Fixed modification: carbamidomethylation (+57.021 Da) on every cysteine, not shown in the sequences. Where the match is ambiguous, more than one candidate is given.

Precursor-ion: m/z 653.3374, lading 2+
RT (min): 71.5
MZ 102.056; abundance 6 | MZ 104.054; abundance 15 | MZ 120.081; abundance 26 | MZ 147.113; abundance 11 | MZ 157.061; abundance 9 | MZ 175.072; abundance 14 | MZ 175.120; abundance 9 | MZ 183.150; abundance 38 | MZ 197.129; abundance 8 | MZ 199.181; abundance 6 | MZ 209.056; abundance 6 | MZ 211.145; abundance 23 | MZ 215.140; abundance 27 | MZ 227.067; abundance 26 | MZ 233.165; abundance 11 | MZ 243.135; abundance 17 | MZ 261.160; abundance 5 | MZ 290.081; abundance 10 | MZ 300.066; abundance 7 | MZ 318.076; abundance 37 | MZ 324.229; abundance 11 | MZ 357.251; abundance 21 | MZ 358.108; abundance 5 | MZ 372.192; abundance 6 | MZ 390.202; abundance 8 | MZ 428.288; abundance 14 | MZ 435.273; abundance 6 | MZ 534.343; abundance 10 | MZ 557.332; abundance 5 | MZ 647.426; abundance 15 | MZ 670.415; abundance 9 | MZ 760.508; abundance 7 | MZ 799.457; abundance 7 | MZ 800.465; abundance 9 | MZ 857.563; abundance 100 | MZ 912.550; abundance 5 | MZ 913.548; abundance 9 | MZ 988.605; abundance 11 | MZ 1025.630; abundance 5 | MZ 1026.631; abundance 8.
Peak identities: 175.12 -> y1, 435.27 -> y3, 534.34 -> y4, 647.43 -> y5, 760.51 -> y6, 857.56 -> y7, 988.61 -> y8, 318.08 -> b2, 300.07 -> b2-H2O, 290.08 -> a2, 183.15 -> int. PL-CO, 211.15 -> int. PL, 233.17 -> int. FI-CO, 261.16 -> int. FI, 324.23 -> int. PLI, 104.05 -> imm(M), 120.08 -> imm(F)
Sequence: [Acetyl]-DCMPLIVFIR, probability 0.85; none of these, probability 0.15
Calculated monoisotopic mass: 1304.6621 Da
Precursor error: -1.4 ppm
Matched intensity: 59%
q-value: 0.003
From protein: 40S ribosomal protein S4 (FUG_LOCUS55317, A0A4E9D9E9)
Position in protein: 680-689
Precursor neutral mass: 1304.660 Da

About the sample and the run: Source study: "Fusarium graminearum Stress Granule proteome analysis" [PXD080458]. Sample organism: Fusarium graminearum. Sample conditions: extract: stress granule-enriched fraction. Proteolysis was carried out with trypsin. The experiment used Q Exactive as its mass spectrometer.